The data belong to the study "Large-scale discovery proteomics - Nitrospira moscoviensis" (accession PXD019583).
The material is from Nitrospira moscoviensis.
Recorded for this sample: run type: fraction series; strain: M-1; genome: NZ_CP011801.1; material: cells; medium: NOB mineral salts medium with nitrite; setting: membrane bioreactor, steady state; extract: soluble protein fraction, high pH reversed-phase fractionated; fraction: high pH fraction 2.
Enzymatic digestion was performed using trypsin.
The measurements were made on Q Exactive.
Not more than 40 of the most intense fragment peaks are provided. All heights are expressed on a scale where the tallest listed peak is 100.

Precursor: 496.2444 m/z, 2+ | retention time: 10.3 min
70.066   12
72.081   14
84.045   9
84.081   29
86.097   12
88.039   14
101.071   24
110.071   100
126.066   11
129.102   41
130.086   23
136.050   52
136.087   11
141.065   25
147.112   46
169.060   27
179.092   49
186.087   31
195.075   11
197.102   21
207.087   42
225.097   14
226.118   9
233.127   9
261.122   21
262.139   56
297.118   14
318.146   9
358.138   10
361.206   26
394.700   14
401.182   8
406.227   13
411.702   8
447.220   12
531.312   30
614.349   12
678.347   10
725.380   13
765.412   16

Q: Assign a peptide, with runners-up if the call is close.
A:
1. ANQM[Oxidation]GLVDK (confidence 0.99)

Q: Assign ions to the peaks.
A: 147.11 (y1); 262.14 (y2); 361.21 (y3); 531.31 (y5); 678.35 (y6); 186.09 (b2); 129.10 (y1-H2O); 130.09 (y1-NH3); 614.35 (y6-CH4SO); 394.70 (y7-H2O(2+)); 169.06 (b2-NH3); 297.12 (b3-NH3); 318.15 (int M[Oxidation]GL); 72.08 (immonium V); 84.05 (immonium Q-NH3); 84.08 (immonium K-NH3); 86.10 (immonium L/I); 88.04 (immonium D); 101.07 (immonium Q)

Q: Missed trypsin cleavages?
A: No.

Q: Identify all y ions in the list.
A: y1, y2, y3, y5 and y6.